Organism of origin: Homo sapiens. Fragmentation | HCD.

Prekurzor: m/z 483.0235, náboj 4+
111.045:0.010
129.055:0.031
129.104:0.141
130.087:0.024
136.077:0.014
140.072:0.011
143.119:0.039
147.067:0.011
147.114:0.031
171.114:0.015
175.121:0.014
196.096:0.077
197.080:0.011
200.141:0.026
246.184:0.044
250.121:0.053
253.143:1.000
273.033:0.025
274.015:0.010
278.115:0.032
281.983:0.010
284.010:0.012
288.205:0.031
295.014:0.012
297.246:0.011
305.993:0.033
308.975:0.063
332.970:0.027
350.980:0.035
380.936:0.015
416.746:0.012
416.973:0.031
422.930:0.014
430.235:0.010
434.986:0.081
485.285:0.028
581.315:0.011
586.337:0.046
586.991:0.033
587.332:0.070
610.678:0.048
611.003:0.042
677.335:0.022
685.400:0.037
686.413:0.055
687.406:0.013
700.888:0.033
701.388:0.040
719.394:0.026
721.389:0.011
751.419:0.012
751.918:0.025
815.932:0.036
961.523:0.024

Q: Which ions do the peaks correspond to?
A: 147.114 [y1+ +K], 246.184 [y2+ +V], 719.394 [y6+], 416.746 [y7++ +L], 961.523 [y8+ +E], 700.888 [y12++], 751.419 [y13++ +T], 815.932 [y14++ +E], 586.991 [y15+++ +K], 610.678 [y16+++ +A], 171.114 [b2+ +VA], 129.104 [y1-H2O+], 130.087 [y1-NH3+], 701.388 [y6-H2O+], 586.337 [y10-NH3++], 143.119 [a2+]

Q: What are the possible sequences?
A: VAKETPDKVELSKEEVK
Posterior probability: 0.99

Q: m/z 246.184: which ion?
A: The m/z 246.184 peak is y2+, meaning the last 2 residues (VK), charge 1+.

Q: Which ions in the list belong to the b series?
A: b2.